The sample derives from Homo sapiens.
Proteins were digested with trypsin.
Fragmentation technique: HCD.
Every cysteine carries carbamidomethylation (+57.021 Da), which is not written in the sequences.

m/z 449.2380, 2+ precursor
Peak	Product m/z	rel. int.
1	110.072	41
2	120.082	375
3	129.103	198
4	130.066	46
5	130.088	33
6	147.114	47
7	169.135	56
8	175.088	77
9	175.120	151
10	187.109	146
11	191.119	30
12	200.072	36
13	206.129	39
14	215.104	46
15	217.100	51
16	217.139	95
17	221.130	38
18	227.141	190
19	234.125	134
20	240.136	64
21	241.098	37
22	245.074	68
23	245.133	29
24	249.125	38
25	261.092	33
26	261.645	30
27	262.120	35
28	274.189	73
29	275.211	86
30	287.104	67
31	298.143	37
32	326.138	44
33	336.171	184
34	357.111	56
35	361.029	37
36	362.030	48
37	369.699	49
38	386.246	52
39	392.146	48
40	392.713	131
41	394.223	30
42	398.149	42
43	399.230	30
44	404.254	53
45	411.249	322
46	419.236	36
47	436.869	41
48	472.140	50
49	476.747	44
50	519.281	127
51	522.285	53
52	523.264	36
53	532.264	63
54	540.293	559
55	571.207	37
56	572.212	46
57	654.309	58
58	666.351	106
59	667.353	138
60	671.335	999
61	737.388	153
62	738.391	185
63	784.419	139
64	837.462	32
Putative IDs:
* [Acetyl]-AIMEHVR	99%
Chemical formula: C38H64N12O11S; Monoisotopic mass: 896.4538 Da; Precursor error: +8.5 ppm; Cleavages seen: 6 of 6; Protein match: Carboxypeptidase A2 (CPA2, P48052); Protein positions: 409-415; Observed mass: 896.461 Da; Residues the ladder does not order: none
Fragment ions: 110.072 -> imm H, 175.120 -> y1, 217.139 -> internal IM-CO, 227.141 -> b2, 245.133 -> internal IM, 261.092 -> internal ME, 261.645 -> y4-H2O(2+), 274.189 -> y2, 336.171 -> y5(2+), 392.713 -> y6(2+), 394.223 -> y3-NH3, 411.249 -> y3, 522.285 -> y4-H2O, 523.264 -> y4-NH3, 540.293 -> y4, 654.309 -> y5-NH3, 671.335 -> y5, 784.419 -> y6